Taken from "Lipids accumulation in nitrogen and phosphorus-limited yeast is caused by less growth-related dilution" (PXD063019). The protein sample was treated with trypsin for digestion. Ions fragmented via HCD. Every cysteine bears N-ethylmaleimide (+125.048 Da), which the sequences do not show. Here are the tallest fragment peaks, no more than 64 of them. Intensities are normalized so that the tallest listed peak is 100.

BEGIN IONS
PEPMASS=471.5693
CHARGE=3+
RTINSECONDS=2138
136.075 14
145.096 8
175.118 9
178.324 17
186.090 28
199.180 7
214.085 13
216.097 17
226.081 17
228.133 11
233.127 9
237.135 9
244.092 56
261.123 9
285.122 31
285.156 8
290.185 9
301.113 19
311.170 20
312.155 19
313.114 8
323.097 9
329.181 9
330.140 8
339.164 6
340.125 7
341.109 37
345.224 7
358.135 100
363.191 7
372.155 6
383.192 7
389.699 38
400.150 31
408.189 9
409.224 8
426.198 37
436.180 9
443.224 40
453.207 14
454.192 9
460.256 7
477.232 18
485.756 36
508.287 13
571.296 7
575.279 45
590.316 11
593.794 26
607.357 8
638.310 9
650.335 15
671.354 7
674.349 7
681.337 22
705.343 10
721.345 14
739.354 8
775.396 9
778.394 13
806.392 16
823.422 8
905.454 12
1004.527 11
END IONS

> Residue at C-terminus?
It is arginine (R).

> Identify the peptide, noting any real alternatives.
#1 IHAGMQTVDDVAR (confident, 99%)

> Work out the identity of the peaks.
175.118: y(1); 345.224: y(3); 443.224: y(4)-NH3; 460.256: y(4); 477.232: b(9)^2; 575.279: y(5); 638.310: b(6); 674.349: y(6); 721.345: b(7)-H2O; 739.354: b(7); 775.396: y(7)
Probably co-isolated: ATVHVVTDLNSEK, charge 3, m/z 471.58; its peaks: 363.191: y(3); 508.287: b(5); 590.316: y(5); 607.357: b(6); 705.343: y(6); 806.392: y(7); 905.454: y(8); 1004.527: y(9)